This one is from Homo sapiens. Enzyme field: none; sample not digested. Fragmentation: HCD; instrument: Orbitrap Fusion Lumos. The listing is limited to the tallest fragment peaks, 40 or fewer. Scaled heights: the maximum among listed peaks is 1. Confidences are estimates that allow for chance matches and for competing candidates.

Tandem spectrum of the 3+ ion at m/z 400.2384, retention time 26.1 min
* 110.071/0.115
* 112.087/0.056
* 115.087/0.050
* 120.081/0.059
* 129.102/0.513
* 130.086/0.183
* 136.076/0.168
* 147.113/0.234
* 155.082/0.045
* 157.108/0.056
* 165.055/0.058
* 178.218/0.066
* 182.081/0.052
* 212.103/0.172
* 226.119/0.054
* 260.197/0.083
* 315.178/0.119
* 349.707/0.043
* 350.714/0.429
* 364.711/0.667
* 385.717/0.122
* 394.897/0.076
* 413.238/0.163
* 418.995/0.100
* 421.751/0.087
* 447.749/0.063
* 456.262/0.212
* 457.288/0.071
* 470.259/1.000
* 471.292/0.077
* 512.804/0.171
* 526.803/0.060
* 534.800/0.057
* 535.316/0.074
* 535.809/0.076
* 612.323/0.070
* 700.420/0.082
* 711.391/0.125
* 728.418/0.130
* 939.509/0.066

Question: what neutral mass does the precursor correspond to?
1197.693 Da [(m/z − 1.00728) × 3].

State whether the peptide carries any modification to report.
No reportable modification.

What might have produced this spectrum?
{"RRAASSVPNLK": "almost certain"}

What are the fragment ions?
ion	m/z
R-NH3 immonium	112.087
y1-H2O	129.102
y1-NH3	130.086
y1	147.113
b2 2+	157.108
int(PN)	212.103
y2	260.197
b6 2+	315.178
b7 2+	364.711
b8 2+	413.238
b9 2+	470.259
y4	471.292
y10-H2O 2+	512.804
b10 2+	526.803
b6-NH3	612.323
a7	700.420
b7-NH3	711.391
b7	728.418
b9	939.509

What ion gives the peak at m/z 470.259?
Assignment for m/z 470.259: b9 2+, i.e. the first 9 residues (RRAASSVPN), charge 2+.

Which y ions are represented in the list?
y1, y2 and y4.

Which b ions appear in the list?
b2, b6, b7, b8, b9 and b10.

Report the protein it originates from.
Microtubule-associated protein 1S (MAP1S, Q66K74), residues 542 to 552.